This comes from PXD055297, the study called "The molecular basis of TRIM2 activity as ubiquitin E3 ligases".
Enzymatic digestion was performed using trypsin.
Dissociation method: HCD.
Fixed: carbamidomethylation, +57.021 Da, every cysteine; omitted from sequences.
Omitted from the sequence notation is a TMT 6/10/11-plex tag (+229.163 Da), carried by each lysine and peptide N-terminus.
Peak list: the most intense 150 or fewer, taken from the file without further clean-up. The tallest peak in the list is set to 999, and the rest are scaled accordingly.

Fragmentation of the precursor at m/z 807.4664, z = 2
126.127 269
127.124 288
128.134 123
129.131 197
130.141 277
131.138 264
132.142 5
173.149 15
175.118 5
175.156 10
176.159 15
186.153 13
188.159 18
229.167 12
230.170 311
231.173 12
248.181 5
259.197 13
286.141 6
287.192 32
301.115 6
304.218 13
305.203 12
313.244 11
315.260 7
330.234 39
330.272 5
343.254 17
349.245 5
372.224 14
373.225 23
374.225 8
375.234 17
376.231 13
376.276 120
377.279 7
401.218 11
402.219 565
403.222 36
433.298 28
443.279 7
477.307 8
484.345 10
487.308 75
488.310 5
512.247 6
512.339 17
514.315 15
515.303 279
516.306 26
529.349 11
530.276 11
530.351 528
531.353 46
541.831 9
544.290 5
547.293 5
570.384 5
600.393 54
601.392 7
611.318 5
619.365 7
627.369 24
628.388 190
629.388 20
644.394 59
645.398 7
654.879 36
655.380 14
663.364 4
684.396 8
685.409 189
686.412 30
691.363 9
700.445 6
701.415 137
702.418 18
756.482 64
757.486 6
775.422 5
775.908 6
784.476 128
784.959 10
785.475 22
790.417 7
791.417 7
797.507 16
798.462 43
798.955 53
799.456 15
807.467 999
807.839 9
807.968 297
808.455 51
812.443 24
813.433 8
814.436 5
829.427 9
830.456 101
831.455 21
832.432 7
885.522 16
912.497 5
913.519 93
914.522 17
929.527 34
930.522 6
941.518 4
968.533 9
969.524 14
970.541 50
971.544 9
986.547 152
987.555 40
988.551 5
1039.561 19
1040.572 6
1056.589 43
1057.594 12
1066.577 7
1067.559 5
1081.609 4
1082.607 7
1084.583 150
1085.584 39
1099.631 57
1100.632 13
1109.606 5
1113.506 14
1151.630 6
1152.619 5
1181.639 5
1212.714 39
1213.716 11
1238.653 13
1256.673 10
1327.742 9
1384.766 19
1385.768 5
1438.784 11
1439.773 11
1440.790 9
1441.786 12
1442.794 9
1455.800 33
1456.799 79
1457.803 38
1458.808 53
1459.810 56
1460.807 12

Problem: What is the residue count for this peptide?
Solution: 12 residues in total.

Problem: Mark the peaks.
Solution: 807.467 parent²⁺, 402.219 b(2), 530.351 y(3), 230.170 intact tag, 807.968 parent²⁺+i, 127.124 reporter, 515.303 b(3), 130.141 reporter, 126.127 reporter, 131.138 reporter, 129.131 reporter, 628.388 b(4), 685.409 b(5), 986.547 y(8), 1084.583 b(9), 701.415 y(5), 784.476 b(6), 128.134 reporter, 376.276 y(1), 830.456 y(6), 913.519 b(7), 487.308 a(3), 756.482 a(6), 644.394 y(4), 1099.631 y(9), 600.393 a(4), 798.955 parent-NH3²⁺, 970.541 b(8), 531.353 y(3)+i, 798.462 parent-H2O²⁺, 1056.589 a(9), 987.555 y(8)+i, 1085.584 b(9)+i, 1212.714 y(10), 403.222 b(2)+i, 929.527 y(7), 287.192 b(1), 686.412 b(5)+i, 433.298 y(2), 516.306 b(3)+i, 627.369 y(4)-NH3, 812.443 y(6)-H2O, 785.475 b(6)+i, 831.455 y(6)+i, 629.388 b(4)+i, 702.418 y(5)+i, 914.522 b(7)+i, 512.339 y(3)-H2O, 885.522 a(7), 799.456 parent-NH3²⁺+i, 969.524 y(8)-NH3, 259.197 a(1), 1238.653 b(11), 1100.632 y(9)+i, 1057.594 a(9)+i, 231.173 intact tag+i, 1213.716 y(10)+i, 971.544 b(8)+i, 968.533 y(8)-H2O, 1327.742 y(11), 813.433 y(6)-NH3, 601.392 a(4)+i, 1066.577 b(9)-H2O, 1082.607 y(9)-NH3, 377.279 y(1)+i, 645.398 y(4)+i, 301.115 internal EGN, 930.522 y(7)+i, 286.141 internal GVE, 757.486 a(6)+i, 488.310 a(3)+i, 814.436 y(6)-NH3+i, 1181.639 b(10), 1067.559 b(9)-NH3, 132.142 reporter+i, 988.551 y(8)+2i, 912.497 y(7)-NH3

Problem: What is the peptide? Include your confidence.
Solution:
#1 GDIIGVEGNPGK: 0.99

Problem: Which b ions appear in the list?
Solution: b1, b2, b3, b4, b5, b6, b7, b8, b9, b10 and b11.

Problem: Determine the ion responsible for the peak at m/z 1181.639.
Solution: Peak m/z 1181.639 -> b(10): the first 10 residues (GDIIGVEGNP), charge 1+.

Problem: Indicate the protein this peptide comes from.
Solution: Lysine--tRNA ligase (Kars1, Q99MN1, Mus musculus), residues 177 to 188.